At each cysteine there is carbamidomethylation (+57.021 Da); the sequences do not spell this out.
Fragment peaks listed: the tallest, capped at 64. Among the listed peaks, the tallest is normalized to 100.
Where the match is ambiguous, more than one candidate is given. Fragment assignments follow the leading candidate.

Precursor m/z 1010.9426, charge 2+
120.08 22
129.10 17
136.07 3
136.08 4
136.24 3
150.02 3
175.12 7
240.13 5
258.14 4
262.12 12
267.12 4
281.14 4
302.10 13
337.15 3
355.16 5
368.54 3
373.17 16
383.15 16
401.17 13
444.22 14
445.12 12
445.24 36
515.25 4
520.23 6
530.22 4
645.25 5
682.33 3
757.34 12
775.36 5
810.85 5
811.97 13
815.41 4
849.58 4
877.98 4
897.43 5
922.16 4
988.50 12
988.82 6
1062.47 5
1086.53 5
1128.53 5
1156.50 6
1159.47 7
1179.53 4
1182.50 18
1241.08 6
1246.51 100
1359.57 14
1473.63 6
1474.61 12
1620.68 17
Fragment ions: {"y1 +R": 175.12, "y5": 682.33, "y7 +NT": 897.43, "y9 +M(ox)D": 1159.47, "y10 +S": 1246.51, "y11 +I": 1359.57, "y12 +N": 1473.63, "y13 +F": 1620.68, "y13(2+)": 810.85, "b3 +EDG": 302.10, "b4 +V": 401.17, "b7 +FNI": 775.36, "b4-H2O": 383.15, "b5-H2O": 530.22, "b6-NH3": 645.25, "b7-H2O": 757.34, "a4": 373.17, "internal FN": 262.12, "immonium F": 120.08}
Putative peptide: EDGVFNISM(ox)DNTCSLFR
Assignment confidence: 99%
Competing matches: none close
Chemical formula: C84H129N23O31S2; Mass error: +2.0 ppm; Backbone bonds with an ion: 9 of 16; Source protein: GMP synthase [glutamine-hydrolyzing] (Gmps, Q3THK7); Residues: 125-141

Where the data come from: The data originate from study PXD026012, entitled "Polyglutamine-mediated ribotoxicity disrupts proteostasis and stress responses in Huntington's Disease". Species listed for the study: Homo sapiens and Mus musculus. Recorded for this sample: method: HCD, Orbitrap MS/MS peak list (MaxQuant). The peptides come from proteins digested with trypsin. The peak lists were processed by MaxQuant, which moves fragments of known charge to their 1+ m/z.